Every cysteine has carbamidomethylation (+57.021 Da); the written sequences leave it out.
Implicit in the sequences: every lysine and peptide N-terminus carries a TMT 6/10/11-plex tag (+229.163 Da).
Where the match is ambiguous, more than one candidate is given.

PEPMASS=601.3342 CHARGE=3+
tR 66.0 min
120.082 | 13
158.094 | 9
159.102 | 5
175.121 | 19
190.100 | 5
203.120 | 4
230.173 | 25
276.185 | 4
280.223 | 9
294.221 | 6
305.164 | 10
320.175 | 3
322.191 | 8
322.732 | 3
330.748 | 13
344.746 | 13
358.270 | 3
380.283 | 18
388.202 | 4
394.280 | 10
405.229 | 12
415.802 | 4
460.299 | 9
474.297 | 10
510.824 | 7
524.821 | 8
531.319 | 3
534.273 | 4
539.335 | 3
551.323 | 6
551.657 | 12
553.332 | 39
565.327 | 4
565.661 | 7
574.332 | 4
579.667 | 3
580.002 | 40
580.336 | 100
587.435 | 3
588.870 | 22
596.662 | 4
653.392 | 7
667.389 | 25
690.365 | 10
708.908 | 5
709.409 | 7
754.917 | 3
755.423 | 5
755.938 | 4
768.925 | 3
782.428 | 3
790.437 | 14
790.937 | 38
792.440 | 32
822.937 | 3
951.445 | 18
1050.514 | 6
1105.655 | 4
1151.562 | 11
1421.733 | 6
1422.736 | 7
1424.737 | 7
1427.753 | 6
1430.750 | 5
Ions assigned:
y1 175.121
y2 322.191
b1 587.435
b1(2+) 294.221
b2(2+) 344.746
b3(2+) 394.280
b4(2+) 474.297
b5(2+) 524.821
b6 1105.655
b6(2+) 553.332
b8(2+) 667.389
y1-17 158.094
y2-17 305.164
y3-64 405.229
y4-64 534.273
y6-64 690.365
y8-64 951.445
y9-64 1050.514
y10-64 1151.562
p-64(3+) 580.002
Imm-F 120.082
tag ion 230.173
Top hit: KTVCTGVEM[+15.9949]FR
Confidence in the match: near certain, 99%
Competing matches: none in contention
Formula: C72[13C]8H134N18[15N]2O22S2; Calculated mass: 1800.9632 Da; Share of listed intensity explained: 42%; Organism: Desulfitobacterium hafniense; Observed mass: 1800.981 Da

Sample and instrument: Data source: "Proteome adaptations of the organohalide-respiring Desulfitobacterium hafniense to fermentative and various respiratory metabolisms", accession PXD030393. Derived from Desulfitobacterium hafniense DCB-2. Conditions of this sample: strain: DCB-2; material: cells; extract: OFF-Gel peptide fraction; fraction: 12. Digestion was done with trypsin. Mass spectrometer: Orbitrap Fusion Lumos. Fragmentation method: HCD.